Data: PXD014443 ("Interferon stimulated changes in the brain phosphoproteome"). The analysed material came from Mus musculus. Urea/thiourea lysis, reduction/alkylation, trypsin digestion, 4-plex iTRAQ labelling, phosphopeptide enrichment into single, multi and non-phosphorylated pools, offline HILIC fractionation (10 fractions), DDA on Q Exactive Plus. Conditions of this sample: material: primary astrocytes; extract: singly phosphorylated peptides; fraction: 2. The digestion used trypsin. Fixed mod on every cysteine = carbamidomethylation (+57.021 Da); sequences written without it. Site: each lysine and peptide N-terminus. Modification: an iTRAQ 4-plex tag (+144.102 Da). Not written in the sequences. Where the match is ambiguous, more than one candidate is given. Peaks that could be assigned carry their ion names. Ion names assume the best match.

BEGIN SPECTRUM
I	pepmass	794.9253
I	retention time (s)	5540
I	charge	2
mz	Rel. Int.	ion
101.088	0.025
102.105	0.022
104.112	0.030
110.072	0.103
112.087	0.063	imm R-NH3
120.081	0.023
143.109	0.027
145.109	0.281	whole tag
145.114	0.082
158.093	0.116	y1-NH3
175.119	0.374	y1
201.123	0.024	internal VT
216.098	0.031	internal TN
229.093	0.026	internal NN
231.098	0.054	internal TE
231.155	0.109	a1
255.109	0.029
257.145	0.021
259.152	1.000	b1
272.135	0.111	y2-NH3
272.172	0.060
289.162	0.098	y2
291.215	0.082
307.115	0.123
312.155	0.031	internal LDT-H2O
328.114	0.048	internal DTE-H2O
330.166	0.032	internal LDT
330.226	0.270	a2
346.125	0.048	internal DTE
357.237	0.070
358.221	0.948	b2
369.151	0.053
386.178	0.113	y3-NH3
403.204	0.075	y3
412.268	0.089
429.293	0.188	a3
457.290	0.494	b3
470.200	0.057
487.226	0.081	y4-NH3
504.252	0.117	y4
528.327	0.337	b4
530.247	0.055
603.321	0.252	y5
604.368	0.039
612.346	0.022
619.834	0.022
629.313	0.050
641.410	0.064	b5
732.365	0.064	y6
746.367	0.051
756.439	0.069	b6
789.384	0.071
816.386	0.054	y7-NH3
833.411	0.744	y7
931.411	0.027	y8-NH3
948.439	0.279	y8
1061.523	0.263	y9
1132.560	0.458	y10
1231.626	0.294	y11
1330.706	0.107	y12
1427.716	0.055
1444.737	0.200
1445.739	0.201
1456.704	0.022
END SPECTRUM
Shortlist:
* NVVALDTEVTNNR | 99%
Modified residues: only the fixed ones
Elemental formula: C63[13C]3H113N20[15N]O24
Calculated monoisotopic mass: 1587.8338 Da
Share of listed intensity explained: 82%
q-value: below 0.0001
From protein: Low-density lipoprotein receptor (Ldlr, P35951)
Taxon: Mus musculus
Precursor neutral mass: 1587.836 Da
Order not shown by the fragments: none